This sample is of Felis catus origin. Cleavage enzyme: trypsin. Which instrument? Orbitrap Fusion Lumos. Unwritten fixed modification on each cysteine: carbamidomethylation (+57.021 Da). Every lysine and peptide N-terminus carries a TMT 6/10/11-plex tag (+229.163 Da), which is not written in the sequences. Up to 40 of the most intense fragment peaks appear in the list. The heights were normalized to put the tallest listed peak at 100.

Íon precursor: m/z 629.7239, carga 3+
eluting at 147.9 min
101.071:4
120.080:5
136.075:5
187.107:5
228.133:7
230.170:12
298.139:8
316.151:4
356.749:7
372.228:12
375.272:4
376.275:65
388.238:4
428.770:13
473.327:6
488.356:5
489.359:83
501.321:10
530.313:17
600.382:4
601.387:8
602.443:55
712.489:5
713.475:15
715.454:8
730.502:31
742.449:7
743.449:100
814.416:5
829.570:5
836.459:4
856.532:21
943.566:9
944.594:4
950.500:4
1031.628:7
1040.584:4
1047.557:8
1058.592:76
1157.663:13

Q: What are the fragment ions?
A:
- 376.275: y1
- 489.359: y2
- 602.443: y3
- 730.502: y4
- 829.570: y5
- 944.594: y6
- 1031.628: y7
- 388.238: b2
- 501.321: b3
- 743.449: b5
- 856.532: b6
- 943.566: b7
- 1058.592: b8
- 1157.663: b9
- 712.489: y4-H2O
- 713.475: y4-NH3
- 1040.584: b8-H2O
- 473.327: a3
- 715.454: a5
- 228.133: internal VQ
- 298.139: internal LSD-H2O
- 316.151: internal LSD
- 101.071: imm. Q
- 230.170: whole tag

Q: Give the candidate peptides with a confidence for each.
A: GTIEILSDVQLIK
Estimated confidence: high

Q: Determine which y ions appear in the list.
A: y1, y2, y3, y4, y5, y6 and y7.

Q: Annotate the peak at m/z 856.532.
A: m/z 856.532 is assigned as b6, that is, the first 6 residues (GTIEIL), charge 1+.